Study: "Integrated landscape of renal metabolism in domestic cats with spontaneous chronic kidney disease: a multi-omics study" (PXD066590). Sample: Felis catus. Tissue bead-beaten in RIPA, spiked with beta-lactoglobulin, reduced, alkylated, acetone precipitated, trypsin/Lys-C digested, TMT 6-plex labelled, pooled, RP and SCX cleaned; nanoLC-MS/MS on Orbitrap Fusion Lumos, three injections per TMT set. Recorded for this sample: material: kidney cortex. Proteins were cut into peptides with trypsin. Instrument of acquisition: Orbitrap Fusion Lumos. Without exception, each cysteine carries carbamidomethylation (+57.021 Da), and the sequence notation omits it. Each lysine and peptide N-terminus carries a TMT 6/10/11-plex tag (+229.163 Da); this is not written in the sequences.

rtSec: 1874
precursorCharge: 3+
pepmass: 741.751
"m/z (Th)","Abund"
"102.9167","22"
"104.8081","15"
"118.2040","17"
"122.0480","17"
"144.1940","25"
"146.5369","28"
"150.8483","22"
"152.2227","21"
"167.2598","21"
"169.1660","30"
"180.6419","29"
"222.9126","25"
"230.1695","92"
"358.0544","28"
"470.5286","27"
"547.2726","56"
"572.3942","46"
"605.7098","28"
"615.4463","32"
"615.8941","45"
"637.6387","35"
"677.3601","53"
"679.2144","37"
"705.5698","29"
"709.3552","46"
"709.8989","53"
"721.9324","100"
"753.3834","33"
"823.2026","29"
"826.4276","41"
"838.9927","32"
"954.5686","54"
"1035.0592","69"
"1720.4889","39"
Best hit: DMAPHPDTEKAPVK - highly likely, 90%
Calculated mass: 2222.2338 Da
Explained intensity: 32%
Backbone bonds with an ion: 4 of 13
Observed mass: 2222.231 Da
Stretches of unproven order: D1-A3, P4-H5, P6-D7, T8-A11, P12-K14
Ions assigned:
230.17: cleaved tag
547.27: b3
572.39: y3
615.89: y7 2+
721.93: y9 2+
826.43: b11 2+
838.99: y11 2+